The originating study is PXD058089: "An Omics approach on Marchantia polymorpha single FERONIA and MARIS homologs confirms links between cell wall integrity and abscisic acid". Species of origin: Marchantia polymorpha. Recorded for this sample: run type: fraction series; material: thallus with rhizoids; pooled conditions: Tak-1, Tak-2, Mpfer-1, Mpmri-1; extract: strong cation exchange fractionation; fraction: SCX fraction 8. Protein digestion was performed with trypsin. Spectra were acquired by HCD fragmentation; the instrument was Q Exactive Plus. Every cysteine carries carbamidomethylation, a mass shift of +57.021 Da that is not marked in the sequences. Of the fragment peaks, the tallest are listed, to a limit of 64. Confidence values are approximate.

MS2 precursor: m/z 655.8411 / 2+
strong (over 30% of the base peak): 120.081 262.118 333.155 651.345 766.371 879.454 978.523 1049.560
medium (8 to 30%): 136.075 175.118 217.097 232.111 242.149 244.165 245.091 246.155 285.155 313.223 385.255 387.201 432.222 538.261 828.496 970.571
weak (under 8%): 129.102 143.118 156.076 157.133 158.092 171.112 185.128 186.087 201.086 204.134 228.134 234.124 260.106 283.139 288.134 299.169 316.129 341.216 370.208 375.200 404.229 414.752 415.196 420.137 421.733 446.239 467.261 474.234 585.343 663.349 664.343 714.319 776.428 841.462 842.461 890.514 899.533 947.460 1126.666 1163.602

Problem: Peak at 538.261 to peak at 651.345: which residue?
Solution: Taking the difference yields 113.084, in agreement with leucine or isoleucine (L/I), residue mass 113.084.

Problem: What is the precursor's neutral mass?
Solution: 1309.668 Da = 2 × (m/z − 1.00728).

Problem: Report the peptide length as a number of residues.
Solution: Residue count: 11.

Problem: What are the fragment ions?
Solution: 175.118: y1 +R; 246.155: y2 +A; 375.200: y3 +E; 538.261: y4 +Y; 651.345: y5 +I; 766.371: y6 +D; 879.454: y7 +L; 978.523: y8 +V; 1049.560: y9 +A; 1163.602: y10 +N; 262.118: b2 +FN; 333.155: b3 +A; 432.222: b4 +V; 158.092: y1-NH3; 245.091: b2-NH3; 316.129: b3-NH3; 415.196: b4-NH3; 234.124: a2; 404.229: a4; 143.118: internal-AV-CO; 171.112: internal-AV; 186.087: internal-NA; 201.086: internal-EA; 285.155: internal-NAV; 120.081: imm. F; 136.075: imm. Y

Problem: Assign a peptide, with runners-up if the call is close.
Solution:
- FNAVLDIYEAR | 99%

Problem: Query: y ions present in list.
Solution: y1, y2, y3, y4, y5, y6, y7, y8, y9 and y10.

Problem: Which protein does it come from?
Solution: glutathione transferase (AXG93_2587s1640, A0A176WQR5), residues 339 to 349 (shared; other genes: 1).

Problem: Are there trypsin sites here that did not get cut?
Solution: No site was missed.